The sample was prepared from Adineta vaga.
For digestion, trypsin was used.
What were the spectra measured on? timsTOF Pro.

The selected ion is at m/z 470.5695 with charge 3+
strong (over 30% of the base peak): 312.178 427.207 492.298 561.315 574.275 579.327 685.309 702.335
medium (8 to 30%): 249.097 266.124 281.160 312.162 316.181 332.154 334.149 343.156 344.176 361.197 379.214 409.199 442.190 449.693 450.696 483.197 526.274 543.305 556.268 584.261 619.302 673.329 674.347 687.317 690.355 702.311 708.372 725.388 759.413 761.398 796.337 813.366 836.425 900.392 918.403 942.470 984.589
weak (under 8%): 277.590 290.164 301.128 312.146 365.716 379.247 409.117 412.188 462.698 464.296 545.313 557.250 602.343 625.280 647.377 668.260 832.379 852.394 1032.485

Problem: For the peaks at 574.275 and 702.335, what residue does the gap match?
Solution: The gap amounts to 128.060; the matching residue is glutamine (Q) at residue mass 128.059.

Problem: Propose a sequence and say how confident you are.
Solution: HQLLSEQFDHR
How sure: secure, 99%

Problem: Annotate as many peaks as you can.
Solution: 249.097 -> b_2-NH3, 266.124 -> b_2, 281.160 -> b_5-H2O++, 290.164 -> b_5++, 312.178 -> y_2, 343.156 -> y_5-NH3++, 361.197 -> b_3-H2O, 379.214 -> b_3, 409.199 -> y_3-H2O, 427.207 -> y_3, 450.696 -> y_7-H2O++, 464.296 -> a_4, 492.298 -> b_4, 556.268 -> y_4-H2O, 557.250 -> y_4-NH3, 561.315 -> b_5-H2O, 574.275 -> y_4, 579.327 -> b_5, 685.309 -> y_5-NH3, 690.355 -> b_6-H2O, 702.335 -> y_5, 708.372 -> b_6, 813.366 -> y_6-H2O, 836.425 -> b_7, 900.392 -> y_7-H2O, 918.403 -> y_7

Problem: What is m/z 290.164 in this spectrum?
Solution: m/z 290.164 is due to b_5++, that is, the first 5 residues (HQLLS), charge 2+.

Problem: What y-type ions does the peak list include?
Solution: y2, y3, y4, y5 and y7.

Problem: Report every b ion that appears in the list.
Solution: b2, b3, b4, b5, b6 and b7.